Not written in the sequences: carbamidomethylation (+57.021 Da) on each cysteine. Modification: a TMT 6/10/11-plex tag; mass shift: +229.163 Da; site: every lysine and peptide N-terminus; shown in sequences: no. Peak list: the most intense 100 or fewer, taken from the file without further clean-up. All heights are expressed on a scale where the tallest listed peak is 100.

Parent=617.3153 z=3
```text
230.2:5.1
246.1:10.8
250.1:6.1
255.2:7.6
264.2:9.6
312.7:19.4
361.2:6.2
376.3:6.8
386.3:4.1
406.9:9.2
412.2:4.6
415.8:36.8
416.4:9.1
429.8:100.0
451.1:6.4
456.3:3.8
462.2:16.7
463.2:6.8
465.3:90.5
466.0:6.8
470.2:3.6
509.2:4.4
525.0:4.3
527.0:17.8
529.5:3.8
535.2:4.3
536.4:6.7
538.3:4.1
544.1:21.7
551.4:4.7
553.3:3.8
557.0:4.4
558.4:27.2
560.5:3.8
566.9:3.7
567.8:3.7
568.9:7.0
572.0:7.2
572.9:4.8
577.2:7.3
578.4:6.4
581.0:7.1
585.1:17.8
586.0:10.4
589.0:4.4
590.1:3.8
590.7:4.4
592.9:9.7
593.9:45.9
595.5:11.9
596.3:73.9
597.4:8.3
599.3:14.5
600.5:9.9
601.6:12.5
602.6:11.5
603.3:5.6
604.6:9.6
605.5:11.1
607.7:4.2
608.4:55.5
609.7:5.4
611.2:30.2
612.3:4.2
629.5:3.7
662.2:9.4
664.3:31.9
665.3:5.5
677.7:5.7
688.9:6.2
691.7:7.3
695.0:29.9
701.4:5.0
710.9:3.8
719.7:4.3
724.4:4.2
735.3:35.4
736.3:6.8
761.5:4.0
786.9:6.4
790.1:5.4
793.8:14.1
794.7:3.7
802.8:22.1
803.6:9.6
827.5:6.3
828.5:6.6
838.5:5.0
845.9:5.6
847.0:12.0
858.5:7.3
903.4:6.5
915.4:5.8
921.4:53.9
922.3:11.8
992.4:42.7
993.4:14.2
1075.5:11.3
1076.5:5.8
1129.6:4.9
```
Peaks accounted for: 246.1 [y2 +AR]; 462.2 [y4 +SE]; 577.2 [y5 +D]; 664.3 [y6 +S]; 735.3 [y7 +A]; 921.4 [y8 +W]; 992.4 [y9 +A]; 1129.6 [y10 +H]; 662.2 [y12++ +PP]; 710.9 [y13++ +P]; 761.5 [y14++ +T]; 264.2 [b3++ +VTP]; 312.7 [b4++ +P]; 858.5 [b6 +PH]; 429.8 [b6++]; 465.3 [b7++ +A]; 558.4 [b8++ +W]; 593.9 [b9++ +A]; 695.0 [b11++ +SD]; 802.8 [b13++ +SE]; 838.5 [b14++ +A]; 585.1 [b9-H2O++]; 793.8 [b13-H2O++]; 596.3 [a4]; 611.2 [parent-H2O+++]; 463.2 [y4 iso1]; 665.3 [y6 iso1]; 736.3 [y7 iso1]; 922.3 [y8 iso1]; 993.4 [y9 iso1]
Call: VTPPPHAWASDSEAR (almost certain, 99%)
Calculated mass: 1848.9322 Da; Mass error: -4.4 ppm; Bonds covered: 13 of 14; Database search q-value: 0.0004; Protein match: NADH:ubiquinone oxidoreductase subunit V3 (Ndufv3, G3V644); Protein positions: 117-131; Organism: Rattus norvegicus; Order taken from the database: S12-E13

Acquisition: The sample was obtained from Rattus norvegicus. Sample conditions: strain: Han Wistar (RjHan:WI); time: 12 weeks on diet; diet: CDAA and CSAA animals mixed in one TMT plex. The digest was prepared with trypsin. Tandem mass spectra were obtained on Orbitrap Fusion Lumos by means of CID fragmentation. Low-resolution MS/MS; allow 0.5 m/z on fragment masses.